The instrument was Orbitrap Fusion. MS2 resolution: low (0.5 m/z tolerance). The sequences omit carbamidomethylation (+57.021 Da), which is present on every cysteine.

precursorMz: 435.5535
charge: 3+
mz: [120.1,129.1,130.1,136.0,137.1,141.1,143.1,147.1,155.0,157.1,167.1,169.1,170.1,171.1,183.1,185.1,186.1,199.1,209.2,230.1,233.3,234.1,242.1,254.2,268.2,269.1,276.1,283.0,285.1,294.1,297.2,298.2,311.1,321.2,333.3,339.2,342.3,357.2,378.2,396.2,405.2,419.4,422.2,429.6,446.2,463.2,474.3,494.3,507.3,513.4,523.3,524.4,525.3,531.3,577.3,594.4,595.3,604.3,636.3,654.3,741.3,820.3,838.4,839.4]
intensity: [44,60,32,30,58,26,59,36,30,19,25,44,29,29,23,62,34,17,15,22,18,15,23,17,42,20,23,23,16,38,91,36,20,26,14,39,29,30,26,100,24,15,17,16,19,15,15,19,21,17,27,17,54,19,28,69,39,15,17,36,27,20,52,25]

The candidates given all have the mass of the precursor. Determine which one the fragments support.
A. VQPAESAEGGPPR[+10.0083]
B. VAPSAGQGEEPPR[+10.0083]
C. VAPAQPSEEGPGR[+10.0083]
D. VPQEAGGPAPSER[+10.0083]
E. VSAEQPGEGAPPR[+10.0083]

C, namely VAPAQPSEEGPGR[+10.0083]. Per candidate, the matched b and y ions number 3 for A, 4 for B, 13 for C, 4 for D and 5 for E.

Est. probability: 0.99
Annotated peaks:
143.1 → a2
167.1 → y1-H2O
185.1 → y1
242.1 → y2
268.2 → b3
321.2 → b4-H2O or y3-H2O
339.2 → y3
378.2 → y4-H2O
396.2 → y4
429.6 → precursor-H2O^3
446.2 → b9-H2O^2
507.3 → y5-H2O
523.3 → b11-H2O^2
525.3 → y5
654.3 → y6
741.3 → y7
838.4 → y8
839.4 → y8+i